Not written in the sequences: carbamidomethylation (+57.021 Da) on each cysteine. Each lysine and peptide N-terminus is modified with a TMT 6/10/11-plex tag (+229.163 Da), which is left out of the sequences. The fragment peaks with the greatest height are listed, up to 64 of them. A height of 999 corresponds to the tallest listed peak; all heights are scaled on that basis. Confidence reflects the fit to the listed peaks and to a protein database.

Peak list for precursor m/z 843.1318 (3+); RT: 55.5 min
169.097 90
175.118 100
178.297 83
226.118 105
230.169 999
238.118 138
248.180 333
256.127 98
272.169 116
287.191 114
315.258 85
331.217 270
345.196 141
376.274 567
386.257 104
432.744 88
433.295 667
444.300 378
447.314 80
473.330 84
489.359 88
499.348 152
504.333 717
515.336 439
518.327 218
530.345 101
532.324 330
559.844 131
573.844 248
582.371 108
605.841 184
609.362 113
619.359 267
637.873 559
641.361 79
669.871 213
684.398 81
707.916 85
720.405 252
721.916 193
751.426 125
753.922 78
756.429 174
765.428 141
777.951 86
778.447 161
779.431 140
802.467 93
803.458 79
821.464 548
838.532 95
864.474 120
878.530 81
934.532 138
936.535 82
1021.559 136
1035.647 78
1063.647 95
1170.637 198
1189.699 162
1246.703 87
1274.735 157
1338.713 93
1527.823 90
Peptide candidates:
- IRPLEGPAM[Oxidation]AGPASITTDGAK (strong)
Mods: oxidation on M9; Molecular formula: C104[13C]8H189N27[15N]2O34S; Theoretical neutral mass: 2526.3882 Da; Share of listed intensity explained: 46%; Protein match: Proline-rich protein 12 (Prr12, E9PYL2); Residues: 1169-1189; Neutral mass: 2526.374 Da; Order not fixed by the main ion series: I1-R2, P3-E5, G6-A8, P12-A13
Fragment ions: 376.27 [y1]; 447.31 [y2]; 504.33 [y3]; 619.36 [y4]; 720.41 [y5]; 821.46 [y6]; 934.53 [y7]; 1021.56 [y8]; 499.35 [b2]; 838.53 [b5]; 1063.65 [b8]; 532.32 [b8++]; 605.84 [b9++]; 641.36 [b10++]; 669.87 [b11++]; 753.92 [b13++]; 878.53 [b6-NH3]; 1274.74 [b11-CH4SO]; 315.26 [a1]; 1035.65 [a8]; 226.12 [int GPA]; 238.12 [int PAS-H2O]; 256.13 [int PAS]; 230.17 [intact tag]

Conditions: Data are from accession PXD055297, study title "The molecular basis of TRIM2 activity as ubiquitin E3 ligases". Species in the dataset: Homo sapiens and Mus musculus. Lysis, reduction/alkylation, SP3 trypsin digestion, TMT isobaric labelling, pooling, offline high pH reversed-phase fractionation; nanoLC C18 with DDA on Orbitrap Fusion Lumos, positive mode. Sample details: method: TMT isobaric labelling, high pH reversed-phase fractionation, nanoLC-MS/MS DDA; fraction: fraction 3. Protease used: trypsin. The technique used to fragment the peptides was HCD.